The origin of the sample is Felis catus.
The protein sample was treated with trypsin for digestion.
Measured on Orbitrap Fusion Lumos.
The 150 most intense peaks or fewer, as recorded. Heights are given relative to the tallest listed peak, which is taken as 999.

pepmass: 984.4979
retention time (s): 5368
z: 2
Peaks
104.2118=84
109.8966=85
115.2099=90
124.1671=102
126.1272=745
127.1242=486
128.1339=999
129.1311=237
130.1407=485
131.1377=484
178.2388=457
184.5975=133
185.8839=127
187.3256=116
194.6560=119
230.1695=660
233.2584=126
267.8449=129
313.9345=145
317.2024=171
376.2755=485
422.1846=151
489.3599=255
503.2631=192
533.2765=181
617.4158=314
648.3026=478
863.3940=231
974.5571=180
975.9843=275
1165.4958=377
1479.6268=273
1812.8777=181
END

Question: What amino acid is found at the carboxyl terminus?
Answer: Lysine (K)

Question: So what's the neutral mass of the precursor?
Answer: It comes to 1966.981 Da, via (m/z − 1.00728) × 2.

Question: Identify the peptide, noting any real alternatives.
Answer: (tmt)-SSEDQSMGNWQIK(tmt)
Certainty: 99%

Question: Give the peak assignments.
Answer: {"376.2755": "y1", "489.3599": "y2", "617.4158": "y3", "974.5571": "y6", "317.2024": "b1", "533.2765": "b3", "648.3026": "b4", "863.3940": "b6", "1165.4958": "b9", "1479.6268": "b11", "975.9843": "precursor-NH3^2", "230.1695": "intact tag", "126.1272": "tag reporter", "127.1242": "tag reporter", "128.1339": "tag reporter", "129.1311": "tag reporter", "130.1407": "tag reporter", "131.1377": "tag reporter"}

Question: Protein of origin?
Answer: Lamin A/C (LMNA, A0ABI7X951), residues 458 to 470.

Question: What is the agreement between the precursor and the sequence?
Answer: Theory gives m/z 984.4985; the error is then -0.6 ppm.